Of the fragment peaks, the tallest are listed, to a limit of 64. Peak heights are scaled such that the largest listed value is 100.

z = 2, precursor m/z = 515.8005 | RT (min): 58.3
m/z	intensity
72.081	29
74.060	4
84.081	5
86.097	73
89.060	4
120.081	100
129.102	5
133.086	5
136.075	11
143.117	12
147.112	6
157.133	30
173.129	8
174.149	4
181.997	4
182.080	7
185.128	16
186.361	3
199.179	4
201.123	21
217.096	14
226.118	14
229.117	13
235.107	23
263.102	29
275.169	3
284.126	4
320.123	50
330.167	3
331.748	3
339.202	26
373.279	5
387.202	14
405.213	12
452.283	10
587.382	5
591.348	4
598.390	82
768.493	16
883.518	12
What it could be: {"FDGIPQLLK": "99%"}
Modified residues: none | Formula: C49H79N11O13 | Calculated mass: 1029.5859 Da | Error: +0.5 ppm | Protein match: Serine/threonine-protein kinase Haspin homolog ALK1 (ALK1, P43633) | Position in protein: 542-550 | Species: Saccharomyces cerevisiae | Neutral mass: 1029.586 Da
Peaks accounted for:
m/z 84.081: K-NH3 immonium
m/z 86.097: L/I immonium
m/z 120.081: F immonium
m/z 129.102: y1-H2O
m/z 147.112: y1
m/z 226.118: internal-PQ
m/z 235.107: a2
m/z 263.102: b2
m/z 320.123: b3
m/z 339.202: internal-IPQ
m/z 373.279: y3
m/z 452.283: internal-IPQL
m/z 598.390: y5
m/z 768.493: y7
m/z 883.518: y8

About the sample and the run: Sample species: Saccharomyces cerevisiae. Conditions of this sample: strain: BY4741; material: cells; genotype: NAT3-protein A tagged; treatment: bait Nat3p (NatB); extract: IgG affinity purification of translating ribosomes (sel-TRAP). Cleavage enzyme: trypsin. Peptides were fragmented with HCD and the spectra were recorded on Q Exactive.